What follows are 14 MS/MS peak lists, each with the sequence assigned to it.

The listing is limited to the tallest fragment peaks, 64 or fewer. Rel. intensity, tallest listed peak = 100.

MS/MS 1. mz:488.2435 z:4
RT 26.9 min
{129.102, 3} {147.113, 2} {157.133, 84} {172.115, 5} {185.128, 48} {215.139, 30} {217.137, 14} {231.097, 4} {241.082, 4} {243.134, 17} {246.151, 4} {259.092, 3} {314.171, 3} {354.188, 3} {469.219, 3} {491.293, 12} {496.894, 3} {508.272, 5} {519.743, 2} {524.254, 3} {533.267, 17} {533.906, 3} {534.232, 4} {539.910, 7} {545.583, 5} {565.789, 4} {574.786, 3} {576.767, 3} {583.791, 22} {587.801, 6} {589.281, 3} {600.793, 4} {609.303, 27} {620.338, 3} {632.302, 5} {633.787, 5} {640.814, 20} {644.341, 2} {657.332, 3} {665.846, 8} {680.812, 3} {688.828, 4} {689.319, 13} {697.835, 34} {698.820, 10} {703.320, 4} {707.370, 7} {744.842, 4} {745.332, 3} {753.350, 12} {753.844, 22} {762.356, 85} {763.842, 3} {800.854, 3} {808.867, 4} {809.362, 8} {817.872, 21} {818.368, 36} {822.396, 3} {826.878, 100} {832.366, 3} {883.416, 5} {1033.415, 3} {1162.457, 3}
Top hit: IALEENNTSRDSETRSK, 0.99
Mods: none
Monoisotopic mass: 1948.9450 Da
Share of listed intensity explained: 79%
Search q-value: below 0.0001
Source protein: E3 SUMO-protein ligase RanBP2-like (LOC113492734, A0A7E5VD10)
Position in protein: 692-708
Assigned peaks:
147.113 → y(1)
491.293 → y(4)
246.151 → y(4) 2+
620.338 → y(5)
707.370 → y(6)
354.188 → y(6) 2+
822.396 → y(7)
533.267 → y(9) 2+
583.791 → y(10) 2+
640.814 → y(11) 2+
697.835 → y(12) 2+
762.356 → y(13) 2+
826.878 → y(14) 2+
883.416 → y(15) 2+
589.281 → y(15) 3+
185.128 → b(2)
129.102 → y(1)-H2O
574.786 → y(10)-H2O 2+
632.302 → y(11)-NH3 2+
688.828 → y(12)-H2O 2+
689.319 → y(12)-NH3 2+
753.350 → y(13)-H2O 2+
753.844 → y(13)-NH3 2+
817.872 → y(14)-H2O 2+
818.368 → y(14)-NH3 2+
157.133 → a(2)
215.139 → internal LE-CO
231.097 → internal ET
241.082 → internal EE-H2O
243.134 → internal LE
259.092 → internal EE
314.171 → internal ALE

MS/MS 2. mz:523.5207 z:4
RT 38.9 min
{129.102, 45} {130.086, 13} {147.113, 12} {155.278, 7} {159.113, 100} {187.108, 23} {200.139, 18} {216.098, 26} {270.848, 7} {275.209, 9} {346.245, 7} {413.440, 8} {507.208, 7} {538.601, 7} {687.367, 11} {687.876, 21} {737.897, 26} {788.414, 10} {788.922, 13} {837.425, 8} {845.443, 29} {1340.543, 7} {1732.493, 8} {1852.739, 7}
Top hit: SVSQNTTENGRDIETIAKK, 0.90
Mods: none
Monoisotopic mass: 2090.0604 Da
Share of listed intensity explained: 80%
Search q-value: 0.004
Source protein: Uncharacterized protein LOC113494674 (LOC113494674, A0A7E5VKN5)
Position in protein: 225-243
Assigned peaks:
147.113 → y(1)
275.209 → y(2)
346.245 → y(3)
687.367 → y(12) 2+
737.897 → y(13) 2+
788.414 → y(14) 2+
845.443 → y(15) 2+
187.108 → b(2)
129.102 → y(1)-H2O
130.086 → y(1)-NH3
159.113 → a(2)
200.139 → internal AK
216.098 → internal SQ
788.922 → y(14) 2+ 13C

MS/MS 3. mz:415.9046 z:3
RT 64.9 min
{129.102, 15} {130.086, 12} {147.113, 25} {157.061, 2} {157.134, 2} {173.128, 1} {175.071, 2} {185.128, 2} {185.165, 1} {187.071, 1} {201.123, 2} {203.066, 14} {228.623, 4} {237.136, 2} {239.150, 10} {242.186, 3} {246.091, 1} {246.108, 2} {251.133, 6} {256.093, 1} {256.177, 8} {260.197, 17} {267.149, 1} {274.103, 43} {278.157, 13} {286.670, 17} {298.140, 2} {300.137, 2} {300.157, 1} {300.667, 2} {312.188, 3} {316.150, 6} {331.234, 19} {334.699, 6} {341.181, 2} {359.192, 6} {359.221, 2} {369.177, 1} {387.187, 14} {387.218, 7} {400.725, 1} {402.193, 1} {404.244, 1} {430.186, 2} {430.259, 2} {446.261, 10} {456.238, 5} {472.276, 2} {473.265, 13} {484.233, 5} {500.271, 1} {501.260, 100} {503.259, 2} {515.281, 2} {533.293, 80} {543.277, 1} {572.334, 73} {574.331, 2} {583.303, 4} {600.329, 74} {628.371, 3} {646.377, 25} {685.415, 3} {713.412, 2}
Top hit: VRMNVLSDALK, 0.99
Mods: none
Monoisotopic mass: 1244.6911 Da
Share of listed intensity explained: 88%
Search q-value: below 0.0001
Source protein: 40S ribosomal protein S15Aa (LOC113507148, A0A7E5WY71)
Position in protein: 2-12
Assigned peaks:
147.113 → y(1)
260.197 → y(2)
331.234 → y(3)
446.261 → y(4)
533.293 → y(5)
267.149 → y(5) 2+
646.377 → y(6)
256.177 → b(2)
387.218 → b(3)
501.260 → b(4)
251.133 → b(4) 2+
600.329 → b(5)
300.667 → b(5) 2+
713.412 → b(6)
400.725 → b(7) 2+
129.102 → y(1)-H2O
130.086 → y(1)-NH3
242.186 → y(2)-H2O
515.281 → y(5)-H2O
628.371 → y(6)-H2O
239.150 → b(2)-NH3
484.233 → b(4)-NH3
583.303 → b(5)-NH3
359.221 → a(3)
473.265 → a(4)
572.334 → a(5)
685.415 → a(6)
157.134 → internal AL-CO
173.128 → internal LS-CO
175.071 → internal SD-CO
185.128 → internal AL
187.071 → internal DA
201.123 → internal LS
203.066 → internal SD
246.091 → internal MN
256.093 → internal SDA-H2O
274.103 → internal SDA
298.140 → internal LSD-H2O
300.157 → internal DAL
316.150 → internal LSD
387.187 → internal LSDA
402.193 → internal RMN

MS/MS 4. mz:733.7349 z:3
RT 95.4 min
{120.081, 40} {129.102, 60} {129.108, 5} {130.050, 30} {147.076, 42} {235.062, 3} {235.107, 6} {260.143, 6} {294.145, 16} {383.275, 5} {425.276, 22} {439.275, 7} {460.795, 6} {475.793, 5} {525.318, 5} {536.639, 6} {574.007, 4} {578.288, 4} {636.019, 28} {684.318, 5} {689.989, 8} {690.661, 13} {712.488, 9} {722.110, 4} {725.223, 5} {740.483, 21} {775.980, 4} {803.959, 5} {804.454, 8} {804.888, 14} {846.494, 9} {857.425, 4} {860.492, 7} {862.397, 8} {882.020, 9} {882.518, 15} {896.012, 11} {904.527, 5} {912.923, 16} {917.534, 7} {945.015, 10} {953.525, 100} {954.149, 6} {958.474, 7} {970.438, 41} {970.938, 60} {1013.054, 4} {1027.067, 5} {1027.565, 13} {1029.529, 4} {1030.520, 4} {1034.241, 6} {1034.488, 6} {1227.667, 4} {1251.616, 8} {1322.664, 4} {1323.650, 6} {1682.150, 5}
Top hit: LLRIPFHATWRQSLADFQ, 0.99
Mods: none
Monoisotopic mass: 2198.1749 Da
Share of listed intensity explained: 43%
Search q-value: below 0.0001
Source protein: Uncharacterized protein LOC113493908 (LOC113493908, A0A7E5VHR1)
Position in protein: 931-948
Assigned peaks:
147.076 → y(1)
294.145 → y(2)
1251.616 → y(10)
1322.664 → y(11)
383.275 → b(3)
740.483 → b(6)
439.275 → b(7) 2+
525.318 → b(9) 2+
803.959 → b(13) 2+
860.492 → b(14) 2+
896.012 → b(15) 2+
953.525 → b(16) 2+
1027.067 → b(17) 2+
130.050 → y(1)-NH3
945.015 → b(16)-NH3 2+
712.488 → a(6)
120.081 → imm(F)
804.454 → b(13) 2+ 13C

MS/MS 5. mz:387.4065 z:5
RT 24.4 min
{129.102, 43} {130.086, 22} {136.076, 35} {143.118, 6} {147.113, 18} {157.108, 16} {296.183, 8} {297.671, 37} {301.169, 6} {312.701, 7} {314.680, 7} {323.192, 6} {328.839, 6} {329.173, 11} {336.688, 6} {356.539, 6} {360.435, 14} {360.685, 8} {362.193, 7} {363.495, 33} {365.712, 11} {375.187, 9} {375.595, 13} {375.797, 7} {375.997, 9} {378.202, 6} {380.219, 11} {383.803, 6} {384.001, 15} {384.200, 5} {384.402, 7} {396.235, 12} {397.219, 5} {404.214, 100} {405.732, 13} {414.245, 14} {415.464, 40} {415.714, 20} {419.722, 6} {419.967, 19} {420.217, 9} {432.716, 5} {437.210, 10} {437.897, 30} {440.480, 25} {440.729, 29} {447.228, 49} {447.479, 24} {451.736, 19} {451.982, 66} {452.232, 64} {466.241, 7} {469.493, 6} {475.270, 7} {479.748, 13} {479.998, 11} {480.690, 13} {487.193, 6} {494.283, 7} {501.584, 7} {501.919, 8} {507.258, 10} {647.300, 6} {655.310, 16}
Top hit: RRPTIADREDEYRQK, 0.98
Mods: none
Monoisotopic mass: 1931.9926 Da
Share of listed intensity explained: 44%
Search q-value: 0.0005
Assigned peaks:
147.113 → y(1)
297.671 → y(4) 2+
362.193 → y(5) 2+
375.187 → y(8) 3+
655.310 → y(10) 2+
437.210 → y(10) 3+
157.108 → b(2) 2+
312.701 → b(5) 2+
405.732 → b(7) 2+
404.214 → b(10) 3+
447.228 → b(11) 3+
501.584 → b(12) 3+
129.102 → y(1)-H2O
130.086 → y(1)-NH3
414.245 → y(3)-NH3
296.183 → b(2)-NH3
494.283 → b(4)-NH3
397.219 → b(7)-NH3 2+
475.270 → b(8)-NH3 2+
383.803 → precursor-H2O 5+
384.001 → precursor-NH3 5+
136.076 → imm(Y)
384.200 → precursor-NH3 5+ 13C
384.402 → precursor-NH3 5+ 13C2
501.919 → b(12) 3+ 13C

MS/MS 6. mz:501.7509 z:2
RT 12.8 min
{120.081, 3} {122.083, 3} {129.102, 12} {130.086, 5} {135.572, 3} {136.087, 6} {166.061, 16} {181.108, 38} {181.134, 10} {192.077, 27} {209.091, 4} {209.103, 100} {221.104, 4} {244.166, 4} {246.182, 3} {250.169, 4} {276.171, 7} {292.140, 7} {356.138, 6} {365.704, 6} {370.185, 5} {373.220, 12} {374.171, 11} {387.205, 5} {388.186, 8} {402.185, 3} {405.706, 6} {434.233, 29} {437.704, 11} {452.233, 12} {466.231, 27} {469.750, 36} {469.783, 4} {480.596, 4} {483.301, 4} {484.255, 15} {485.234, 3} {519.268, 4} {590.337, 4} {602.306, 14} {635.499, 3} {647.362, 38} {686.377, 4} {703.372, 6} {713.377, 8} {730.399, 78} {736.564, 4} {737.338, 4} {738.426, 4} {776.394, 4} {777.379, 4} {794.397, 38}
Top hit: AHM[Oxidation]GTRWK, 0.98
Mods: oxidation on M3
Monoisotopic mass: 1001.4865 Da
Share of listed intensity explained: 61%
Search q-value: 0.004
Source protein: Small ribosomal subunit protein uS12 (LOC113494599, A0A7E5VKI7)
Position in protein: 30-37
Assigned peaks:
590.337 → y(4)
647.362 → y(5)
794.397 → y(6)
466.231 → y(7) 2+
209.103 → b(2)
356.138 → b(3)
129.102 → y(1)-H2O
130.086 → y(1)-NH3
730.399 → y(6)-CH4SO
434.233 → y(7)-CH4SO 2+
292.140 → b(3)-CH4SO
181.108 → a(2)
469.750 → precursor-CH4SO 2+

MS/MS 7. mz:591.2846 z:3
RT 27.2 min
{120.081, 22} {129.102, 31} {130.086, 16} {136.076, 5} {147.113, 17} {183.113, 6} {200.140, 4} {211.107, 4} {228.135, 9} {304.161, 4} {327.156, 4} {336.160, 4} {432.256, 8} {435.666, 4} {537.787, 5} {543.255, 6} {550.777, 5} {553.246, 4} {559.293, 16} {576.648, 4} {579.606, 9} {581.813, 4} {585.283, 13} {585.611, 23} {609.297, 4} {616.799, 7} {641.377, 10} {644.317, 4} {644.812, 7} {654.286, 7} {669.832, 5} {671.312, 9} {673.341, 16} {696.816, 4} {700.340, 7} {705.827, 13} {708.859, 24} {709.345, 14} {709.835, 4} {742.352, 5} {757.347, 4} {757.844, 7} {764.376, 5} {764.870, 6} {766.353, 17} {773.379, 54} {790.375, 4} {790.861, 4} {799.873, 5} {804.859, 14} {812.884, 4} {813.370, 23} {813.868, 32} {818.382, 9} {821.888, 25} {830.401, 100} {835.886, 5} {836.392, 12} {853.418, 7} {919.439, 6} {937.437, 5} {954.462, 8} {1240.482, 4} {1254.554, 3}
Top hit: QEREQFTGYRDTNK, 0.90
Mods: none
Monoisotopic mass: 1770.8285 Da
Share of listed intensity explained: 40%
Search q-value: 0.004
Source protein: Reticulocalbin-3 (LOC113508566, A0A7E5X2Q6)
Position in protein: 239-252
Assigned peaks:
147.113 → y(1)
853.418 → y(7)
954.462 → y(8)
543.255 → b(4)
671.312 → b(5)
336.160 → b(5) 2+
818.382 → b(6)
919.439 → b(7)
705.827 → b(11) 2+
813.370 → b(13) 2+
129.102 → y(1)-H2O
130.086 → y(1)-NH3
836.392 → y(7)-NH3
937.437 → y(8)-NH3
654.286 → b(5)-NH3
327.156 → b(5)-H2O 2+
696.816 → b(11)-H2O 2+
804.859 → b(13)-NH3 2+
585.283 → precursor-H2O 3+
585.611 → precursor-NH3 3+
120.081 → imm(F)
136.076 → imm(Y)
813.868 → b(13) 2+ 13C

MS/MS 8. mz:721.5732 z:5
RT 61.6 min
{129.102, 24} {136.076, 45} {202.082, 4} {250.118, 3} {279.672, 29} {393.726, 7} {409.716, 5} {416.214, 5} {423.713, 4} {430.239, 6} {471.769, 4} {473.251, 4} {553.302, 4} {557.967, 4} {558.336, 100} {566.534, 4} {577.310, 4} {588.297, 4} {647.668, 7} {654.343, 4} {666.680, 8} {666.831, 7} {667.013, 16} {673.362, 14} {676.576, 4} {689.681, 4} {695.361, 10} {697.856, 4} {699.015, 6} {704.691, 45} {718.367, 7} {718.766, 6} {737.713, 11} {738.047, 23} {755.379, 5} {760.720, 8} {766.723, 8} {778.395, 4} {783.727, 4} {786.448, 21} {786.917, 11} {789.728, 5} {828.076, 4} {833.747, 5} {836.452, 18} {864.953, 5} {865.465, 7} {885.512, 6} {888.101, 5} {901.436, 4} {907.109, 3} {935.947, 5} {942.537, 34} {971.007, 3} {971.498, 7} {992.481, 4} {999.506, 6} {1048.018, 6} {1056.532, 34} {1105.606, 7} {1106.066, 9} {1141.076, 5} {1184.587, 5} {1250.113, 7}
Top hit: KLDASHGHVDVSRAVVGPDGNVSSNYGVIDPRTGK, 0.99
Mods: none
Monoisotopic mass: 3602.8190 Da
Share of listed intensity explained: 81%
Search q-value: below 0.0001
Source protein: Protein 4.1 homolog isoform X1 (LOC113494423, A0A7E5VJS5)
Position in protein: 786-820
Assigned peaks:
558.336 → y(5)
279.672 → y(5) 2+
673.362 → y(6)
786.448 → y(7)
393.726 → y(7) 2+
885.512 → y(8)
942.537 → y(9)
471.769 → y(9) 2+
1105.606 → y(10)
553.302 → y(10) 2+
423.713 → b(8) 2+
473.251 → b(9) 2+
416.214 → b(12) 3+
786.917 → b(15) 2+
836.452 → b(16) 2+
557.967 → b(16) 3+
864.953 → b(17) 2+
971.007 → b(19) 2+
647.668 → b(19) 3+
999.506 → b(20) 2+
666.680 → b(20) 3+
1056.532 → b(21) 2+
704.691 → b(21) 3+
1106.066 → b(22) 2+
737.713 → b(22) 3+
766.723 → b(23) 3+
1250.113 → b(25) 2+
833.747 → b(25) 3+
888.101 → b(26) 3+
907.109 → b(27) 3+
129.102 → y(1)-H2O
778.395 → b(15)-NH3 2+
1048.018 → b(21)-NH3 2+
1141.076 → b(23)-NH3 2+
1184.587 → b(24)-NH3 2+
202.082 → internal SN
136.076 → imm(Y)
667.013 → b(20) 3+ 13C
738.047 → b(22) 3+ 13C

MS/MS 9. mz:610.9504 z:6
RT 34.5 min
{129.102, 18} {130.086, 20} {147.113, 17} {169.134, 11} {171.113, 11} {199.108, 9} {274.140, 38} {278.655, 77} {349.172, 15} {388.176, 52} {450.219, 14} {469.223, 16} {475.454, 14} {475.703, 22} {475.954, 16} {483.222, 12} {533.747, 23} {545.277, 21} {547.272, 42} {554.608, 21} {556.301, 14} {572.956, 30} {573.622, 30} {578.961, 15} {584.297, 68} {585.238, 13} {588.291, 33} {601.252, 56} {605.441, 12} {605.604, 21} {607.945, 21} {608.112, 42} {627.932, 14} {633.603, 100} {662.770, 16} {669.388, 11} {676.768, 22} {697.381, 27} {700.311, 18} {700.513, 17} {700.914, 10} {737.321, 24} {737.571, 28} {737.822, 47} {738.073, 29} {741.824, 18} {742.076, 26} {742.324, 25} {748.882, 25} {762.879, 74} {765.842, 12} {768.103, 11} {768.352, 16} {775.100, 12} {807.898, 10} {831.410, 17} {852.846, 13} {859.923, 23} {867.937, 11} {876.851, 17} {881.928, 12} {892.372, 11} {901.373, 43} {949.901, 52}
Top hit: RAC[Carbamidomethyl]PVLPC[Carbamidomethyl]SRAQQHTPPGEC[Carbamidomethyl]C[Carbamidomethyl]PRC[Carbamidomethyl]THPTSDK, 0.90
Mods: carbamidomethylation on C3, carbamidomethylation on C8, carbamidomethylation on C20, carbamidomethylation on C21 and carbamidomethylation on C24
Monoisotopic mass: 3659.6385 Da
Share of listed intensity explained: 55%
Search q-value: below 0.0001
Source protein: BMP-binding endothelial regulator protein (LOC113504659, A0A7E5WRU1)
Position in protein: 190-220
Assigned peaks:
147.113 → y(1)
349.172 → y(3)
450.219 → y(4)
547.272 → y(5)
274.140 → y(5) 2+
852.846 → y(14) 2+
901.373 → y(15) 2+
601.252 → y(15) 3+
949.901 → y(16) 2+
633.603 → y(16) 3+
388.176 → b(3)
584.297 → b(5)
697.381 → b(6)
762.879 → b(13) 2+
831.410 → b(14) 2+
554.608 → b(14) 3+
881.928 → b(15) 2+
588.291 → b(15) 3+
768.352 → b(20) 3+
129.102 → y(1)-H2O
130.086 → y(1)-NH3
892.372 → y(15)-H2O 2+
469.223 → b(8)-NH3 2+
556.301 → a(5)
669.388 → a(6)
607.945 → precursor-H2O 6+
608.112 → precursor-NH3 6+
171.113 → internal TP-CO
199.108 → internal TP

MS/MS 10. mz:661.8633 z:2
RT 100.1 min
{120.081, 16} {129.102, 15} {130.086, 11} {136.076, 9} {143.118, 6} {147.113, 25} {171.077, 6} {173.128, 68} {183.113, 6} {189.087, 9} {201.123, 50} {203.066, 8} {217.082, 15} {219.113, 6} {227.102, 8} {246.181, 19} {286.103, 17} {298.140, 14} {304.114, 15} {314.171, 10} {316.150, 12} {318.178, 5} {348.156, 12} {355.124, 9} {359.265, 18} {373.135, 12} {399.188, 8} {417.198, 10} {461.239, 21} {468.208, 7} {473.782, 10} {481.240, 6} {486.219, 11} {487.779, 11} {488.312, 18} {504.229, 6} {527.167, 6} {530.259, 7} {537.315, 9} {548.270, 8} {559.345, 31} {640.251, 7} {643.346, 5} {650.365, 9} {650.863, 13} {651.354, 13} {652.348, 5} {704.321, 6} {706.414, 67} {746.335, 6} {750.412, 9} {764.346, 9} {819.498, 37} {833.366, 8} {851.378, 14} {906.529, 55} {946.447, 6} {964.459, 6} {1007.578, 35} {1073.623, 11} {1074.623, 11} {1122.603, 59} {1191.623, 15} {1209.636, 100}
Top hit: ISDTSLFAELVK, 0.99
Mods: none
Monoisotopic mass: 1321.7129 Da
Share of listed intensity explained: 78%
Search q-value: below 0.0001
Source protein: Cyclin-dependent kinase 12 (LOC113492083, A0A7E5VA88)
Position in protein: 164-175
Assigned peaks:
147.113 → y(1)
246.181 → y(2)
359.265 → y(3)
488.312 → y(4)
559.345 → y(5)
706.414 → y(6)
819.498 → y(7)
906.529 → y(8)
1007.578 → y(9)
1122.603 → y(10)
1209.636 → y(11)
201.123 → b(2)
316.150 → b(3)
417.198 → b(4)
504.229 → b(5)
964.459 → b(9)
129.102 → y(1)-H2O
130.086 → y(1)-NH3
1191.623 → y(11)-H2O
183.113 → b(2)-H2O
298.140 → b(3)-H2O
399.188 → b(4)-H2O
486.219 → b(5)-H2O
946.447 → b(9)-H2O
173.128 → a(2)
171.077 → internal TS-H2O
189.087 → internal TS
203.066 → internal SD
217.082 → internal DT
219.113 → internal FA
286.103 → internal SDT-H2O
304.114 → internal SDT
314.171 → internal AEL
348.156 → internal FAE
461.239 → internal LFAE
120.081 → imm(F)

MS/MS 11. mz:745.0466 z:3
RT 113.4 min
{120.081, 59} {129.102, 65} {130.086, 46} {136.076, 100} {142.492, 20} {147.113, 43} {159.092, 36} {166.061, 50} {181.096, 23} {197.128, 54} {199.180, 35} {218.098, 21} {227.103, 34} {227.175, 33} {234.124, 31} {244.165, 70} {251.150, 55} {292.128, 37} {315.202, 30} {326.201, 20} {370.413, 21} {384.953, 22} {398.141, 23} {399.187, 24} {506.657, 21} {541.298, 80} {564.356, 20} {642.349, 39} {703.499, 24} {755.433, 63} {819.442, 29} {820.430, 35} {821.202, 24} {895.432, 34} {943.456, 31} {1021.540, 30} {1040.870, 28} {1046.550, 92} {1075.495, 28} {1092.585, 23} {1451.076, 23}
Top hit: LLMDEGAVNMIYQLTPEAPK, 0.90
Mods: none
Monoisotopic mass: 2232.1170 Da
Share of listed intensity explained: 52%
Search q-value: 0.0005
Source protein: DNA ligase 1 isoform X1 (LOC113501346, A0A7E5WDK9)
Position in protein: 506-525
Assigned peaks:
147.113 → y(1)
244.165 → y(2)
315.202 → y(3)
541.298 → y(5)
642.349 → y(6)
755.433 → y(7)
1046.550 → y(9)
227.175 → b(2)
943.456 → b(9)
129.102 → y(1)-H2O
130.086 → y(1)-NH3
199.180 → a(2)
227.103 → internal PE
292.128 → internal YQ
399.187 → internal TPEA
136.076 → imm(Y)

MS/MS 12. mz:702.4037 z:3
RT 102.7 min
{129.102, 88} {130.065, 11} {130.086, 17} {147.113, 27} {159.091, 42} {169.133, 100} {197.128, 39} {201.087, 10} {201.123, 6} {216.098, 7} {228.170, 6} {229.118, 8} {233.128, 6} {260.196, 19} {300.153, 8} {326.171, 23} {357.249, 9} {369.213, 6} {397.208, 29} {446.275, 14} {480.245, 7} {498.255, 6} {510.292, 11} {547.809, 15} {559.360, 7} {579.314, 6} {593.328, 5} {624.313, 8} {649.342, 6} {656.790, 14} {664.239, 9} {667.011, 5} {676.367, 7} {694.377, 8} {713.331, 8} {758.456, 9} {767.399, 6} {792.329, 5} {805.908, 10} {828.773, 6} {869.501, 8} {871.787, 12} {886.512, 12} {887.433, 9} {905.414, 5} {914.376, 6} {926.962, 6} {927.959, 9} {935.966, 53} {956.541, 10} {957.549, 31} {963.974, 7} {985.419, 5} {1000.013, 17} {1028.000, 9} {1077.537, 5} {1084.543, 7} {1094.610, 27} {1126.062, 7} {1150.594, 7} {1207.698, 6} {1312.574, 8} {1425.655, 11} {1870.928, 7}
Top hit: NTAINPVLLNVSSSPLQPLK, 0.90
Mods: none
Monoisotopic mass: 2104.1892 Da
Share of listed intensity explained: 20%
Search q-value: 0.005
Assigned peaks:
147.113 → y(1)
260.196 → y(2)
357.249 → y(3)
869.501 → y(8)
956.541 → y(9)
216.098 → b(2)
129.102 → y(1)-H2O
130.086 → y(1)-NH3

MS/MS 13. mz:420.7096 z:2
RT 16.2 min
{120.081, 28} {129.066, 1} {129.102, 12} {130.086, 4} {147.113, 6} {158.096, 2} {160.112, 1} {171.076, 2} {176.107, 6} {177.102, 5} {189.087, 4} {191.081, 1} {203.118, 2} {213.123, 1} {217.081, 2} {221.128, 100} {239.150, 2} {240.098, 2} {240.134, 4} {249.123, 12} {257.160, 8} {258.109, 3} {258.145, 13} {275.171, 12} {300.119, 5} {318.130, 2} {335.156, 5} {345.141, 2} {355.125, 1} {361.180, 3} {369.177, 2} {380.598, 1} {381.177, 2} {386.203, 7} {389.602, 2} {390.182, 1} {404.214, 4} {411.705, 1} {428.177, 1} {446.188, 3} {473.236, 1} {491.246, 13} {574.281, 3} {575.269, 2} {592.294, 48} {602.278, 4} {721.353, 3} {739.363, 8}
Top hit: TFTSEQK, 0.99
Mods: none
Monoisotopic mass: 839.4025 Da
Share of listed intensity explained: 87%
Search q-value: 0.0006
Source protein: Chromodomain-helicase-DNA-binding protein 7 (LOC113501251, A0A7E5WBN9)
Position in protein: 620-626
Assigned peaks:
147.113 → y(1)
275.171 → y(2)
404.214 → y(3)
491.246 → y(4)
592.294 → y(5)
739.363 → y(6)
249.123 → b(2)
129.102 → y(1)-H2O
130.086 → y(1)-NH3
257.160 → y(2)-H2O
258.145 → y(2)-NH3
386.203 → y(3)-H2O
473.236 → y(4)-H2O
574.281 → y(5)-H2O
575.269 → y(5)-NH3
721.353 → y(6)-H2O
361.180 → y(6)-H2O 2+
221.128 → a(2)
411.705 → precursor-H2O 2+
171.076 → internal TS-H2O
189.087 → internal TS
217.081 → internal SE
240.098 → internal EQ-H2O
258.109 → internal EQ
300.119 → internal TSE-H2O
318.130 → internal TSE
345.141 → internal SEQ
446.188 → internal TSEQ
120.081 → imm(F)

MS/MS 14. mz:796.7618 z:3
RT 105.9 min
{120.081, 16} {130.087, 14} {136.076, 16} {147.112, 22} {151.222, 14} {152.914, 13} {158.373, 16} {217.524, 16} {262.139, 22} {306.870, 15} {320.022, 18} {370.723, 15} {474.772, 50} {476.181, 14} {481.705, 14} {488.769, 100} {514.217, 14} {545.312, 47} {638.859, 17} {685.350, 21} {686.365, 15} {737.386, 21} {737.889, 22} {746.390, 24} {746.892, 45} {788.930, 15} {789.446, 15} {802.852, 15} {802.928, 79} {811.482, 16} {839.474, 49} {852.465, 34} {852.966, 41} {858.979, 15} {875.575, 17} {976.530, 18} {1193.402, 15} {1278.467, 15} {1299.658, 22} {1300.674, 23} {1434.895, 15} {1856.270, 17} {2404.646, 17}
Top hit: VLRAAEQAHLWSELVFLYDK, 0.90
Mods: none
Monoisotopic mass: 2387.2638 Da
Share of listed intensity explained: 56%
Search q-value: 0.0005
Source protein: Clathrin heavy chain (LOC113493842, A0A7E5VH70)
Position in protein: 1355-1374
Assigned peaks:
147.112 → y(1)
262.139 → y(2)
685.350 → y(5)
1299.658 → y(10)
839.474 → b(8)
976.530 → b(9)
488.769 → b(9) 2+
545.312 → b(10) 2+
746.390 → b(13) 2+
802.928 → b(14) 2+
852.465 → b(15) 2+
130.087 → y(1)-NH3
737.386 → b(13)-H2O 2+
811.482 → a(8)
120.081 → imm(F)
136.076 → imm(Y)
737.889 → b(13)-H2O 2+ 13C
852.966 → b(15) 2+ 13C

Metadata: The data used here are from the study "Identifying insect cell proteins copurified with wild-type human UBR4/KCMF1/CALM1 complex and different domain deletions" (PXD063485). The sample derives from Trichoplusia ni. Experimental condition: strain: High Five cells; material: purified recombinant human UBR4/KCMF1/CALM1 complex with copurified insect proteins; extract: HisTrap affinity and size-exclusion purification. Digestion was done with trypsin. Acquired on Orbitrap Exploris 480 with HCD.